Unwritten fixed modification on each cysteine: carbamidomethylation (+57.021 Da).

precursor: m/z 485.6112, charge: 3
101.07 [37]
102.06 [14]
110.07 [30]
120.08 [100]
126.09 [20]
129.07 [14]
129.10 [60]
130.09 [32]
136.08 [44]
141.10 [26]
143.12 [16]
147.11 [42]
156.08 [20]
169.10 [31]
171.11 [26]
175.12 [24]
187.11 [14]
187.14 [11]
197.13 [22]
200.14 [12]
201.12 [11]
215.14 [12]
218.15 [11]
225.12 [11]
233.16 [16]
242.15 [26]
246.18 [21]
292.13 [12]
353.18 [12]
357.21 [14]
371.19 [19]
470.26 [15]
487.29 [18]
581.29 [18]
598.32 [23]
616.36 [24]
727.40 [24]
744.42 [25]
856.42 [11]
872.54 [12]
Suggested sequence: [Acetyl]-KVEAQLQELQVK, highly likely, 85% or anything else, less likely, 15%
Mass error: -1.6 ppm; Matched intensity: 45%; Bond coverage: 7 of 11; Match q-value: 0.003; Source protein: Myosin-9 (MYH9, P35579); Taxon: Homo sapiens
Peak identities: 101.07 (immonium Q), 102.06 (immonium E), 129.10 (y1-H2O), 130.09 (y1-NH3), 143.12 (a1), 147.11 (y1), 171.11 (b1), 246.18 (y2), 353.18 (internal LQE-H2O), 357.21 (y3-NH3), 371.19 (internal LQE), 470.26 (b4), 581.29 (b5-NH3), 598.32 (b5), 616.36 (y5), 727.40 (y6-NH3), 744.42 (y6)

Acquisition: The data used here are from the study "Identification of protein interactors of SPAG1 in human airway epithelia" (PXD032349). Species sampled: Homo sapiens. Proteolytic enzyme: trypsin. Fragmentation: HCD; instrument: Q Exactive HF.